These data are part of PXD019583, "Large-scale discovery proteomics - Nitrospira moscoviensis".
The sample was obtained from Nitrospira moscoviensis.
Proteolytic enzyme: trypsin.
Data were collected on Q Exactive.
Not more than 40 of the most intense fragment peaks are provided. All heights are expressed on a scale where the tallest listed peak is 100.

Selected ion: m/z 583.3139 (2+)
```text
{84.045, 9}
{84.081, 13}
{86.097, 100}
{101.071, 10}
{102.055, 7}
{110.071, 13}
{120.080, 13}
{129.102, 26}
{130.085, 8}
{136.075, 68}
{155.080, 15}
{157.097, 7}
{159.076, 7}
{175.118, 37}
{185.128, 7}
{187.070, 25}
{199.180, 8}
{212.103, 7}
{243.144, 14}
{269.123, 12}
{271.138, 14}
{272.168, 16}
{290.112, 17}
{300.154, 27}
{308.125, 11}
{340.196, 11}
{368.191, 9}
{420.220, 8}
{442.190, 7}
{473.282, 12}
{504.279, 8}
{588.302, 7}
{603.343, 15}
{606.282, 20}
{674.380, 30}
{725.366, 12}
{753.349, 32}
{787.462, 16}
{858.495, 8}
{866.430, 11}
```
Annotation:
175.118 → y1
504.279 → y4
603.343 → y5
674.380 → y6
787.462 → y7
858.495 → y8
308.125 → b3
290.112 → b3-H2O
185.128 → int. AL
84.045 → immonium E-H2O
86.097 → immonium L/I
102.055 → immonium E
136.075 → immonium Y
Possible peptides: {"GSYALAVISER": "confident, 99%"}
PTMs: none | Molecular formula: C51H84N14O17 | Intensity explained: 48% | Cleavages seen: 6 of 10 | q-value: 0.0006 | From protein: Glutamine--fructose-6-phosphate aminotransferase [isomerizing] (glmS, A0A0K2GGT3) | Protein positions: 154-164 | Measured neutral mass: 1164.613 Da
Probable co-eluting peptide: DALLFGESASR, charge 2, m/z 583.29; its peaks: b2 187.070, b3 300.154, y4 420.220, y6 606.282, y7 753.349, y8 866.430